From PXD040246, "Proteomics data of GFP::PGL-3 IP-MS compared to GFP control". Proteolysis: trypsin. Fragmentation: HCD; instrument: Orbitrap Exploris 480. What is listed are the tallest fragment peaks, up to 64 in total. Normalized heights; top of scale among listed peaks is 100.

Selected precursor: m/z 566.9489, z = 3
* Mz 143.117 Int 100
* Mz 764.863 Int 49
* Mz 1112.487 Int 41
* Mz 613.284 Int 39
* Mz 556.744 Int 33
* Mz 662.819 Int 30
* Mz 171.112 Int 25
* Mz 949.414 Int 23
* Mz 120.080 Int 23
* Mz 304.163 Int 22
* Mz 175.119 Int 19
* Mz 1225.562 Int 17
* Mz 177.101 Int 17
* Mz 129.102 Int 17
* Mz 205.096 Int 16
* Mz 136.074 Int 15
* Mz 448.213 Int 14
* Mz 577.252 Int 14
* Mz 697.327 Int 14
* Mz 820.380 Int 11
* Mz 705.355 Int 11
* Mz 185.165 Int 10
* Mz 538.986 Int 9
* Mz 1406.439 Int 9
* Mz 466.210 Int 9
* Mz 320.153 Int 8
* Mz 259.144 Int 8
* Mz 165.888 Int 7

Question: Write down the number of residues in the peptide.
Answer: Length: 15 residues.

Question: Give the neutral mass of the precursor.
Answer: It is 1697.825 Da, since (m/z − 1.00728) × 3 gives that value.

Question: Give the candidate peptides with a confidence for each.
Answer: GLGFVIYEDKESADR (confidence 0.99)

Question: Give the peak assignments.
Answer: a2 at 143.117, y13 2+ at 764.863, y9 at 1112.487, y10 2+ at 613.284, y9 2+ at 556.744, y11 2+ at 662.819, b2 at 171.112, y8 at 949.414, immonium F at 120.080, GFV internal at 304.163, y1 at 175.119, y10 at 1225.562, GF-CO internal at 177.101, GF internal at 205.096, immonium Y at 136.074, y4 at 448.213, y5 at 577.252, y7 at 820.380, y6 at 705.355, y8-H2O 2+ at 466.210

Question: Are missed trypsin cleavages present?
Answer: The peptide has 1, after K10.

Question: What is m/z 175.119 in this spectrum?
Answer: mz=175.119; ion=y1; description=the last residue (R), charge 1+

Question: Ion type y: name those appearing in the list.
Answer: y1, y4, y5, y6, y7, y8, y9, y10, y11 and y13.

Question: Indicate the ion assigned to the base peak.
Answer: m/z 143.117, ion a2, the first 2 residues (GL), charge 1+, minus CO.